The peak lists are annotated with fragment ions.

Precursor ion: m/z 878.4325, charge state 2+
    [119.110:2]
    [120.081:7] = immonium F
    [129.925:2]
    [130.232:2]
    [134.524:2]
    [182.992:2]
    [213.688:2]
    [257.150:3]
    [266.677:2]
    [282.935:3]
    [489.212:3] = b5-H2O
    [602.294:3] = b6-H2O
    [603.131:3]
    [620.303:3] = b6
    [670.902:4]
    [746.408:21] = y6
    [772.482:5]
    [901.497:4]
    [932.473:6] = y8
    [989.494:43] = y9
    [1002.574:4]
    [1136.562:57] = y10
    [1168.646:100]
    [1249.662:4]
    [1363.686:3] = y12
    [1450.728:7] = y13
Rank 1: SAFSNLFGGEPLSYTR[Label:13C(6)15N(4)] (confidence 90%)
PTMs: a heavy SILAC label on R16 | Elemental formula: C73[13C]6H116N16[15N]4O25 | Precursor error: +0.1 ppm | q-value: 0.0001 | Source protein: Transferrin receptor protein 1 (TFRC, P02786) | Protein positions: 7-22 | Neutral mass: 1754.850 Da

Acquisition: Sample organism: Homo sapiens. Sample conditions: strain: Jurkat T cells with heavy-labelled Raji B cells; material: PD-1-OST affinity-purified complexes from cell lysate; extract: Strep-Tactin affinity purification. For digestion, trypsin was used. The peptides were measured on Orbitrap Fusion Lumos. Fragments with a clear isotope pattern were recalculated as singly charged ions.